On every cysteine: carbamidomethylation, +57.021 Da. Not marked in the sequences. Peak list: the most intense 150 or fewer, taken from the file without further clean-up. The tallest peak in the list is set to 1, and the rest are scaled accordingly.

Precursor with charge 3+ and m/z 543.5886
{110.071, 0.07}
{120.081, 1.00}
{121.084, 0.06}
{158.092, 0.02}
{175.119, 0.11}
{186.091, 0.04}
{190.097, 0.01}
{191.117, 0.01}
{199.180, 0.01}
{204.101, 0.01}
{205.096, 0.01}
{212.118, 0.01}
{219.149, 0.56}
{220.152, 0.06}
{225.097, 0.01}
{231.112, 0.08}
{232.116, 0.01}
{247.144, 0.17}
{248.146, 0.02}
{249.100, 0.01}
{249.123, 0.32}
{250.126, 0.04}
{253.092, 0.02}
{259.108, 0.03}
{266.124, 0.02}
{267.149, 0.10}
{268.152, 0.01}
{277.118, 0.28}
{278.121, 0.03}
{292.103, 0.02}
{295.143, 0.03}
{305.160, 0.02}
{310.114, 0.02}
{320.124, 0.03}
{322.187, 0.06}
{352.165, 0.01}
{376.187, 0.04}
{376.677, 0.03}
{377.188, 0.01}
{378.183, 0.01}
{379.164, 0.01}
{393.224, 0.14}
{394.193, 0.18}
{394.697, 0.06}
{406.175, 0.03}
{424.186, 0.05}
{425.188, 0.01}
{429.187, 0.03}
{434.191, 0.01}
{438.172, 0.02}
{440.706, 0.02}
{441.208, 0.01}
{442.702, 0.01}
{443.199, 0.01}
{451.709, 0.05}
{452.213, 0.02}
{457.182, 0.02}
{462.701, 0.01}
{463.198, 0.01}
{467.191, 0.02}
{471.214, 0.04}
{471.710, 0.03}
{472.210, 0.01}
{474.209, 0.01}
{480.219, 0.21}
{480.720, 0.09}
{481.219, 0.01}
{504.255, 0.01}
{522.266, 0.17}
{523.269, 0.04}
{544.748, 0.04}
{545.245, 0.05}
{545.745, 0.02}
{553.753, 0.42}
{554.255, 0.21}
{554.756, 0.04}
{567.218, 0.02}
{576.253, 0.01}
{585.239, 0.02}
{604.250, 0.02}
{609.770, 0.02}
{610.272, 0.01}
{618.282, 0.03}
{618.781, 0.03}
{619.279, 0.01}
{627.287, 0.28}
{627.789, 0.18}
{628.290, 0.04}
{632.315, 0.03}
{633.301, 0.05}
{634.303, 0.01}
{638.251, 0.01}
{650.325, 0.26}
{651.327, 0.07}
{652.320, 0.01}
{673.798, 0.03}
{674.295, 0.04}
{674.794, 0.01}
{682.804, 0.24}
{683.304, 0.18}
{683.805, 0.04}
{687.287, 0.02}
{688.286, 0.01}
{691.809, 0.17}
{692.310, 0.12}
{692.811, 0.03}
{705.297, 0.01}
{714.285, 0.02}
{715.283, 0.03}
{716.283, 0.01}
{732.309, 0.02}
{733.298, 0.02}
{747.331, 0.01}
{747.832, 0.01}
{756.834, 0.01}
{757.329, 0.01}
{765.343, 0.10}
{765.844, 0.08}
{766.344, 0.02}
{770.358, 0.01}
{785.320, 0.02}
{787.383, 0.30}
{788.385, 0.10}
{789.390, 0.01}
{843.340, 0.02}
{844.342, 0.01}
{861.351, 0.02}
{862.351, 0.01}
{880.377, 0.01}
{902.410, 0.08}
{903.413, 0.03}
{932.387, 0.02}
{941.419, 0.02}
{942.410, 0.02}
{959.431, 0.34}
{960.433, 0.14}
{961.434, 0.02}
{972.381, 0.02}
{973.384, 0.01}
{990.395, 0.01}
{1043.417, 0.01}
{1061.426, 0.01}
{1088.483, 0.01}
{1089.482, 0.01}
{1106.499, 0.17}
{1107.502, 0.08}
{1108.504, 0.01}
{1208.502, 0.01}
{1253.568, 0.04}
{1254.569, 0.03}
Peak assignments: 175.12 = y1, 322.19 = y2, 393.22 = y3, 522.27 = y4, 650.33 = y5, 787.38 = y6, 394.19 = y6²⁺, 902.41 = y7, 451.71 = y7²⁺, 959.43 = y8, 480.22 = y8²⁺, 1106.50 = y9, 553.75 = y9²⁺, 1253.57 = y10, 627.29 = y10²⁺, 691.81 = y11²⁺, 765.34 = y12²⁺, 247.14 = b2, 376.19 = b3, 158.09 = y1-NH3, 305.16 = y2-NH3, 504.26 = y4-H2O, 632.32 = y5-H2O, 633.30 = y5-NH3, 770.36 = y6-NH3, 442.70 = y7-H2O²⁺, 443.20 = y7-NH3²⁺, 941.42 = y8-H2O, 942.41 = y8-NH3, 471.21 = y8-H2O²⁺, 1088.48 = y9-H2O, 618.28 = y10-H2O²⁺, 682.80 = y11-H2O²⁺, 756.83 = y12-NH3²⁺, 1089.48 = b9-H2O, 545.25 = b9-H2O²⁺, 219.15 = a2, 205.10 = int. FG, 225.10 = int. DH-CO, 249.12 = int. FE-CO, 253.09 = int. DH, 259.11 = int. FE-H2O, 266.12 = int. HQ, 267.15 = int. FF-CO, 277.12 = int. FE, 295.14 = int. FF, 310.11 = int. GDH, 320.12 = int. FGD, 352.17 = int. FFG, 406.18 = int. FEF-H2O, 424.19 = int. FEF, 438.17 = int. GDHQ, 457.18 = int. FGDH, 467.19 = int. FFGD, 110.07 = immonium H, 120.08 = immonium F, 121.08 = immonium F 13C, 220.15 = a2 13C, 248.15 = b2 13C, 250.13 = int. FE-CO 13C, 268.15 = int. FF-CO 13C, 278.12 = int. FE 13C, 377.19 = b3 13C, 394.70 = y6²⁺ 13C, 425.19 = int. FEF 13C, 452.21 = y7²⁺ 13C, 480.72 = y8²⁺ 13C, 481.22 = y8²⁺ 13C2, 523.27 = y4 13C, 545.75 = b9-H2O²⁺ 13C, 554.26 = y9²⁺ 13C, 554.76 = y9²⁺ 13C2, 618.78 = y10-H2O²⁺ 13C, 619.28 = y10-H2O²⁺ 13C2, 627.79 = y10²⁺ 13C, 628.29 = y10²⁺ 13C2, 634.30 = y5-NH3 13C, 651.33 = y5 13C, 683.30 = y11-H2O²⁺ 13C, 683.81 = y11-H2O²⁺ 13C2, 692.31 = y11²⁺ 13C, 692.81 = y11²⁺ 13C2, 757.33 = y12-NH3²⁺ 13C, 765.84 = y12²⁺ 13C, 766.34 = y12²⁺ 13C2, 788.39 = y6 13C, 789.39 = y6 13C2, 903.41 = y7 13C, 960.43 = y8 13C, 961.43 = y8 13C2, 1107.50 = y9 13C, 1108.50 = y9 13C2, 1254.57 = y10 13C
Likeliest peptide: VFEFFGDHQEAFR [0.99]
Mods: none
Molecular formula: C77H101N19O21
Calculated mass: 1627.7419 Da
Mass error: +1.2 ppm
Explained intensity: 90%
Protein match: Natural cytotoxicity triggering receptor 3 ligand 1 (NCR3LG1, Q68D85)
Location: 78-90
Taxon: Homo sapiens
Observed mass: 1627.744 Da

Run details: The sample originates from Homo sapiens. Proteins were proteolysed with trypsin. Fragmentation by HCD.